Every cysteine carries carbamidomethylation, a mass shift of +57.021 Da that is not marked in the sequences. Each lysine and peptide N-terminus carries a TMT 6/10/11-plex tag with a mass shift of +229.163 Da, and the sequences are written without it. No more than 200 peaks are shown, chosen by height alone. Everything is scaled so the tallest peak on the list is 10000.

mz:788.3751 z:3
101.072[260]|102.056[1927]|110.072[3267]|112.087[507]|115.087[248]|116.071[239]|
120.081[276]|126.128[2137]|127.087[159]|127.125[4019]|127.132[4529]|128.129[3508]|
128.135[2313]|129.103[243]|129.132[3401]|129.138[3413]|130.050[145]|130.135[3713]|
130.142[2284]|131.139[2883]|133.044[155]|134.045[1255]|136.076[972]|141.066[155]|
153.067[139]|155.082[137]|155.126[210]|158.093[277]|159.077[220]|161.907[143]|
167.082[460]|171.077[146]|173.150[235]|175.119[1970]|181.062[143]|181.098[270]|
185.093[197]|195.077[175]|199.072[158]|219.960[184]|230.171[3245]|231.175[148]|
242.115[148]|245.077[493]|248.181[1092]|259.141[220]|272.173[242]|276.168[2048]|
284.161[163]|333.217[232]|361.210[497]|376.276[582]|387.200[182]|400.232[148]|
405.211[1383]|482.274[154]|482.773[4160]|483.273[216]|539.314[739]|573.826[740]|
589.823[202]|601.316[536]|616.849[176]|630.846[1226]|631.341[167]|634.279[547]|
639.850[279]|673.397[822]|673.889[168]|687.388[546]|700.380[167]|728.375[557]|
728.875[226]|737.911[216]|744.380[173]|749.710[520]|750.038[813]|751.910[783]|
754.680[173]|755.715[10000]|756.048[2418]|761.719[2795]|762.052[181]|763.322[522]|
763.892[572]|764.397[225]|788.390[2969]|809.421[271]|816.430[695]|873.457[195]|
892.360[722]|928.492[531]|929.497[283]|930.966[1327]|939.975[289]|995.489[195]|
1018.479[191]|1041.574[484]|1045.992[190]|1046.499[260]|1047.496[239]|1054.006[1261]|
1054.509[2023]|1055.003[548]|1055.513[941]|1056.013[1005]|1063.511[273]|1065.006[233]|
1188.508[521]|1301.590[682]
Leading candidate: MMKDIS[+79.9663]NLEENDETR
Estimated probability: 99%
Chemical formula: C88[13C]8H162N23[15N]2O37PS2 | Precursor error: +3.5 ppm | Explained intensity: 68% | Bond coverage: 9 of 14 | Protein match: Sodium-dependent neutral amino acid transporter SLC6A17 (Slc6a17, Q8BJI1) | Species: Mus musculus | Order not fixed by the main ion series: M2-D4, S6-L8, N11-D12
Peaks accounted for: immonium E = 102.056; immonium R-NH3 = 112.087; tag reporter = 126.128; tag reporter = 127.125; tag reporter = 127.132; tag reporter = 128.129; tag reporter = 128.135; tag reporter = 129.132; tag reporter = 129.138; tag reporter = 130.135; tag reporter = 130.142; tag reporter = 131.139; y1-NH3 = 158.093; y1 = 175.119; cleaved tag = 230.171; cleaved tag iso1 = 231.175; int DE = 245.077; y2-NH3 = 259.141; y2 = 276.168; a1 = 333.217; b1 = 361.210; y3-H2O = 387.200; y3 = 405.211; b4++ = 482.773; b4++ iso1 = 483.273; b5++ = 539.314; b6-H3PO4++ = 573.826; b7-H3PO4++ = 630.846; y5 = 634.279; b8-H3PO4++ = 687.388; b9-H3PO4++ = 751.910; prec-H3PO4+++ = 755.715; prec-H3PO4+++ iso1 = 756.048; y6 = 763.322; b10-H3PO4++ = 816.430; b11-H3PO4++ = 873.457; y7 = 892.360; b12-H3PO4++ = 930.966; b13-H3PO4++ = 995.489; y10-H3PO4 = 1188.508; y11-H3PO4 = 1301.590

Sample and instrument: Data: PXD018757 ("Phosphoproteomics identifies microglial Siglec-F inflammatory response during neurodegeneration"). Material from Mus musculus was analysed. Urea lysis, trypsin digestion, TMT 6/10-plex labelling, pTyr IP plus IMAC, pSer/pThr motif IP, high-pH fractionation, Fe-NTA; nanoLC-MS/MS on Q Exactive Plus/HF-X Orbitrap, HCD. The sample: method: TMT labelled, phosphopeptide enrichment, LC-MS/MS. Protease used: trypsin. Peptide fragmentation: HCD.